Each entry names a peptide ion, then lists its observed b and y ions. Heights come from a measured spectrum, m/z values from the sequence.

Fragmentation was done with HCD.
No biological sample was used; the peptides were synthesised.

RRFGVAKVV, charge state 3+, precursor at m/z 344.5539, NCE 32
• ion 118.086: 16 y1
• ion 157.108: 2 b2^2
• ion 217.155: 3 y2
• ion 259.153: 3 b4^2
• ion 308.688: 6 b5^2
• ion 344.206: 15 b6^2
• ion 408.254: 100 b7^2
• ion 457.788: 2 b8^2
• ion 616.368: 3 b5
• ion 687.405: 4 b6
• ion 815.500: 3 b7

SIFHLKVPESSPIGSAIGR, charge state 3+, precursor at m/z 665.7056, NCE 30
• ion 175.119: 2 y1
• ion 201.123: 12 b2
• ion 232.140: 2 y2
• ion 345.224: 3 y3
• ion 385.730: 68 y8^2
• ion 416.262: 5 y4
• ion 429.246: 7 y9^2
• ion 485.251: 16 b4
• ion 503.294: 16 y5
• ion 526.300: 7 b9^2
• ion 560.315: 100 y6
• ion 569.816: 2 b10^2
• ion 585.809: 20 y12^2
• ion 598.335: 22 b5
• ion 613.332: 13 b11^2
• ion 661.859: 8 b12^2
• ion 673.399: 34 y7
• ion 699.391: 3 y14^2
• ion 726.430: 10 b6
• ion 770.452: 83 y8
• ion 824.462: 6 y16^2
• ion 825.498: 26 b7
• ion 857.484: 12 y9
• ion 897.997: 6 y17^2
• ion 944.516: 23 y10
• ion 1051.594: 2 b9
• ion 1073.559: 6 y11
• ion 1138.625: 4 b10
• ion 1170.611: 15 y12
• ion 1225.658: 10 b11

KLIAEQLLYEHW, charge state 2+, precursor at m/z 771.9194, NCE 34
• ion 205.097: 7 y1
• ion 242.186: 20 b2
• ion 342.156: 100 y2
• ion 355.270: 21 b3
• ion 426.307: 10 b4
• ion 471.199: 21 y3
• ion 634.262: 27 y4
• ion 669.874: 6 b11^2
• ion 683.409: 7 b6
• ion 747.346: 16 y5
• ion 796.493: 12 b7
• ion 860.430: 9 y6
• ion 909.577: 10 b8
• ion 988.489: 5 y7
• ion 1072.640: 6 b9
• ion 1117.531: 8 y8
• ion 1188.568: 20 y9
• ion 1201.683: 10 b10
• ion 1301.652: 12 y10
• ion 1414.737: 2 y11

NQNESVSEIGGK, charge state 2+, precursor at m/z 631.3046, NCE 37
• ion 147.113: 16 y1
• ion 204.134: 27 y2
• ion 243.109: 46 b2
• ion 261.156: 100 y3
• ion 357.152: 9 b3
• ion 374.240: 63 y4
• ion 486.194: 3 b4
• ion 503.282: 19 y5
• ion 590.314: 80 y6
• ion 689.383: 29 y7
• ion 776.415: 42 y8
• ion 905.457: 19 y9
• ion 1019.500: 28 y10

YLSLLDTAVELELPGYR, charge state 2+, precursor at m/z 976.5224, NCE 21
• ion 175.119: 3 y1
• ion 277.155: 5 b2
• ion 364.187: 5 b3
• ion 395.204: 2 y3
• ion 477.271: 8 b4
• ion 492.257: 70 y4
• ion 590.355: 10 b5
• ion 605.341: 27 y5
• ion 705.382: 7 b6
• ion 734.383: 21 y6
• ion 738.391: 2 y13^2
• ion 806.429: 6 b7
• ion 838.449: 2 y15^2
• ion 847.467: 17 y7
• ion 877.467: 11 b8
• ion 976.535: 100 b9
• ion 1075.578: 28 y9
• ion 1105.578: 8 b10
• ion 1146.615: 17 y10
• ion 1218.662: 5 b11
• ion 1247.663: 14 y11
• ion 1347.704: 14 b12
• ion 1362.690: 28 y12
• ion 1460.788: 13 b13
• ion 1475.774: 12 y13
• ion 1675.890: 5 y15

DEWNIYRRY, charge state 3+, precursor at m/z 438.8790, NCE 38
• ion 182.081: 5 y1
• ion 245.077: 11 b2
• ion 247.645: 4 y3^2
• ion 329.177: 9 y4^2
• ion 338.182: 9 y2
• ion 385.719: 17 y5^2
• ion 442.741: 89 y6^2
• ion 494.283: 3 y3
• ion 535.780: 100 y7^2
• ion 600.301: 7 y8^2
• ion 657.347: 2 y4
• ion 770.431: 1 y5
• ion 884.474: 2 y6

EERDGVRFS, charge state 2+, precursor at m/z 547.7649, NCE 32
• ion 106.050: 4 y1
• ion 253.118: 13 y2
• ion 409.219: 9 y3
• ion 418.722: 34 y7^2
• ion 421.709: 49 b7^2
• ion 483.244: 100 y8^2
• ion 495.244: 15 b8^2
• ion 530.221: 23 b4
• ion 565.309: 44 y5
• ion 680.336: 22 y6
• ion 686.310: 11 b6

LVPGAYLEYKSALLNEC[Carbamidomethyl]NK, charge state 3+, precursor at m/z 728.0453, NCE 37
• ion 131.081: 5 y2^2
• ion 147.113: 18 y1
• ion 213.160: 45 b2
• ion 261.156: 49 y2
• ion 389.182: 100 y6^2
• ion 421.186: 71 y3
• ion 550.229: 35 y4
• ion 588.806: 13 y10^2
• ion 664.272: 91 y5
• ion 670.337: 11 y11^2
• ion 734.859: 5 y12^2
• ion 777.356: 80 y6
• ion 791.401: 9 y13^2
• ion 872.932: 5 y14^2
• ion 890.440: 40 y7
• ion 908.451: 7 y15^2
• ion 936.962: 16 y16^2
• ion 961.477: 38 y8
• ion 985.488: 16 y17^2
• ion 1048.509: 93 y9
• ion 1176.604: 27 y10
• ion 1339.667: 20 y11
• ion 1468.710: 11 y12
• ion 1581.794: 2 y13

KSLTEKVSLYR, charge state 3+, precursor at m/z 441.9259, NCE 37
• ion 175.119: 24 y1
• ion 216.134: 3 b2
• ion 329.218: 3 b3
• ion 338.182: 13 y2
• ion 383.235: 5 y6^2
• ion 430.266: 2 b4
• ion 447.756: 1 y7^2
• ion 451.266: 14 y3
• ion 498.280: 5 y8^2
• ion 538.298: 100 y4
• ion 554.822: 2 y9^2
• ion 559.309: 5 b5
• ion 598.338: 3 y10^2
• ion 637.367: 53 y5
• ion 687.404: 5 b6
• ion 765.462: 21 y6
• ion 894.504: 13 y7
• ion 995.552: 15 y8